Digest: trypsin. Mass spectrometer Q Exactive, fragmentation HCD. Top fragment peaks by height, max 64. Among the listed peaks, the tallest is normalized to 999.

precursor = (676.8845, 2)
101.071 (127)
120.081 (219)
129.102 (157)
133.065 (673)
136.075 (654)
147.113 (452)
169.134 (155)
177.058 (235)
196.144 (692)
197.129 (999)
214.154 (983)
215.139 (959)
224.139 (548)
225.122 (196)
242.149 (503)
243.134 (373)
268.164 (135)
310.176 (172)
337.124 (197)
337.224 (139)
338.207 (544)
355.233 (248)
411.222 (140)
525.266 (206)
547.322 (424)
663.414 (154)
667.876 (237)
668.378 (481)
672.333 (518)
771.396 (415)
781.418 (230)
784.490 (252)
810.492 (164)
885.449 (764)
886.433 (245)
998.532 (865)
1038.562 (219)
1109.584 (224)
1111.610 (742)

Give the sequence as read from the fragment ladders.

The neutral mass of the precursor (m/z 676.8845, 2+) is 1351.754 Da.

y ions, from the C-terminus, starting at water plus a proton (19.018):
y1 147.113: +128.095 = K
y2 310.176: +163.063 = Y
y3 411.222: +101.046 = T
y4 525.266: +114.044 = N
y5 672.333: +147.067 = F
y6 771.396: +99.063 = V
y7 885.449: +114.053 = N
y8 998.532: +113.083 = L/I
y9 1111.610: +113.078 = L/I
The gap from the last y ion to the whole peptide (MH+) is 241.15, which corresponds to a gap that could be L/I + Q

The b ions, taken from the N-terminus, build up from a proton (1.007):
b2 242.149: +241.142 = a gap that could be L/I + Q
b3 355.233: +113.084 = L/I

Together the steps give <241.142>LLNVFNTYK, with each open stretch written as its mass. L = Leu or Ile.

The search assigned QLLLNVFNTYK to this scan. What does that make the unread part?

241.142 Da is QL, whose residues add up to 241.143.
Calculated mass 1351.750 Da; observed 1351.754 Da.

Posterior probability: 99%
Annotated peaks: a1 (101.071) | Imm-F (120.081) | y1-18 (129.102) | Imm-Y (136.075) | y1 (147.113) | a2 (214.154) | b2-18 (224.139) | b2-17 (225.122) | b2 (242.149) | y2 (310.176) | b3-18 (337.224) | b3-17 (338.207) | b3 (355.233) | y3 (411.222) | y4 (525.266) | b6-18 (663.414) | precursor-18^2+ (667.876) | y5 (672.333) | y6 (771.396) | b7-18 (810.492) | y7 (885.449) | y8 (998.532) | y9 (1111.610)